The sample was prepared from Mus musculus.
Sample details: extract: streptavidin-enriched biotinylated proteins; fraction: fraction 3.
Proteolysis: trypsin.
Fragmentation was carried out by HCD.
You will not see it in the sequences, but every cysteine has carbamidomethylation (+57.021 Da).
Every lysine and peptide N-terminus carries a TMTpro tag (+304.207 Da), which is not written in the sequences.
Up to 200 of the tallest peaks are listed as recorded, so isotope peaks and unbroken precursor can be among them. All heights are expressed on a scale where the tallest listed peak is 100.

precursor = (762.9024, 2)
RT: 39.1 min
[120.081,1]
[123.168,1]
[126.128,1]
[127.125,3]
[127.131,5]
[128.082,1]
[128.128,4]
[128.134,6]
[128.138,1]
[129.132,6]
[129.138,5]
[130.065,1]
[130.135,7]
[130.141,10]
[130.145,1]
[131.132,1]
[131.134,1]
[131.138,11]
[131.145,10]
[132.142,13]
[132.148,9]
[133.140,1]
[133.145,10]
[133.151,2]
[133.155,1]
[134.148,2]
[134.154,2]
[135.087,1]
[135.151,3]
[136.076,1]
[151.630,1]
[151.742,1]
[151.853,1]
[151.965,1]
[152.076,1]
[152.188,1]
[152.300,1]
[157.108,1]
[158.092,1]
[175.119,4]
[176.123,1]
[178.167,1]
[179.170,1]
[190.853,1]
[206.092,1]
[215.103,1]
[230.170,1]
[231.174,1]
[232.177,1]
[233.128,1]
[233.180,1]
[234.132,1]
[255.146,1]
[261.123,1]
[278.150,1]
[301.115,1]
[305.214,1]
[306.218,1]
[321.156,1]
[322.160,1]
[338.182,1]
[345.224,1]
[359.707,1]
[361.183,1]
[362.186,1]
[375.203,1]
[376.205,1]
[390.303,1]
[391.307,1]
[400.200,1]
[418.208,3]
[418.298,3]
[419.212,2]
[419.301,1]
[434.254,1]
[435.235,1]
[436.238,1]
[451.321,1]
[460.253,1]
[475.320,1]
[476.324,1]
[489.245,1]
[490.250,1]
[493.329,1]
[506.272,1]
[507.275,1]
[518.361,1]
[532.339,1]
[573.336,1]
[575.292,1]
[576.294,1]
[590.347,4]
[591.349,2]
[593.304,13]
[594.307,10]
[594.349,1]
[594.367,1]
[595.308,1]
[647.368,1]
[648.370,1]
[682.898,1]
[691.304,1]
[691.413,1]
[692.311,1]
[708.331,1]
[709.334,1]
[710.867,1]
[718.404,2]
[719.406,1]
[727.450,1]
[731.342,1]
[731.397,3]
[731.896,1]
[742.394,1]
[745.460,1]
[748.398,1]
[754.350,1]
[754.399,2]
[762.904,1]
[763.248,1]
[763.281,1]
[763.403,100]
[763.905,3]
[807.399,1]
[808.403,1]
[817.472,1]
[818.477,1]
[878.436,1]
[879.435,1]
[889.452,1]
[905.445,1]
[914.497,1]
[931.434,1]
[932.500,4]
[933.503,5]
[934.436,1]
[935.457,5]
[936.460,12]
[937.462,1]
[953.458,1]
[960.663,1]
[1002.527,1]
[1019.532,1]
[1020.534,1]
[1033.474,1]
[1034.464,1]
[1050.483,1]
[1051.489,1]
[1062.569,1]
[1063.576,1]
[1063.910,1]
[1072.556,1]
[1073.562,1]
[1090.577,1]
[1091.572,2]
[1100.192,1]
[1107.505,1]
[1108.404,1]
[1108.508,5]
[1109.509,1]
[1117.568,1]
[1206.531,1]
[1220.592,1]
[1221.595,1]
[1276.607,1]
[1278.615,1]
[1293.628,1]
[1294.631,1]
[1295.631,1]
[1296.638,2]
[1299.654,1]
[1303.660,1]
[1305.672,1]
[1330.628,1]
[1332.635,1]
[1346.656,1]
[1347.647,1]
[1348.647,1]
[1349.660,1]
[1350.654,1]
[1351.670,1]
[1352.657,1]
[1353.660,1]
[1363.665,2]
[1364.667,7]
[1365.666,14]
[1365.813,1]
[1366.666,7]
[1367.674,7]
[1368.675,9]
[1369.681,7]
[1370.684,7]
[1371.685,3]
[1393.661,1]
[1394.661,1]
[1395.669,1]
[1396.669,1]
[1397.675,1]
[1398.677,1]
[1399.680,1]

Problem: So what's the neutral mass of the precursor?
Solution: A neutral mass of 1523.790 Da follows from (m/z − 1.00728) × 2.

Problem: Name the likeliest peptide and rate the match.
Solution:
1) LGDGAVDSAPYR, high

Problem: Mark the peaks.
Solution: 175.119 y1, 338.182 y2, 435.235 y3, 506.272 y4, 593.304 y5, 708.331 y6, 807.399 y7, 878.436 y8, 935.457 y9, 1050.483 y10, 1107.505 y11, 418.298 b1, 475.320 b2, 590.347 b3, 647.368 b4, 718.404 b5, 817.472 b6, 932.500 b7, 1019.532 b8, 1090.577 b9, 157.108 y1-18, 158.092 y1-17, 321.156 y2-17, 418.208 y3-17, 489.245 y4-17, 575.292 y5-18, 691.304 y6-17, 914.497 b7-18, 1072.556 b9-18, 390.303 a1, 1062.569 a9, 762.904 prec(2+), 301.115 int(GDGA), 136.076 Y immonium, 305.214 whole tag, 126.128 tag reporter, 127.125 tag reporter, 127.131 tag reporter, 128.128 tag reporter, 128.134 tag reporter, 128.138 tag reporter, 129.132 tag reporter, 129.138 tag reporter, 130.135 tag reporter, 130.141 tag reporter, 130.145 tag reporter, 131.132 tag reporter, 131.134 tag reporter, 131.138 tag reporter, 131.145 tag reporter, 132.142 tag reporter, 132.148 tag reporter, 133.140 tag reporter, 133.145 tag reporter, 133.151 tag reporter, 133.155 tag reporter, 134.148 tag reporter, 134.154 tag reporter, 135.151 tag reporter, 176.123 y1 iso1, 306.218 whole tag iso1, 322.160 y2-17 iso1, 391.307 a1 iso1, 419.212 y3-17 iso1, 419.301 b1 iso1, 436.238 y3 iso1, 476.324 b2 iso1, 490.250 y4-17 iso1, 576.294 y5-18 iso1, 591.349 b3 iso1, 594.307 y5 iso1, 595.308 y5 iso2, 648.370 b4 iso1, 719.406 b5 iso1, 818.477 b6 iso1, 879.435 y8 iso1

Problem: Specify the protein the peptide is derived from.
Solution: Mitochondrial uncoupling protein 4 (Slc25a27, Q9D6D0), residues 57 to 68.

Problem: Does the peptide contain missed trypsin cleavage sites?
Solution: Count: 0.

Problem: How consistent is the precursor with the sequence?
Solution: The mass error is -0.1 ppm, as the calculated m/z is 762.9025.

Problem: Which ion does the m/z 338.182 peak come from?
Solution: The ion observed at m/z 338.182 is y2. It represents the last 2 residues (YR), charge 1+.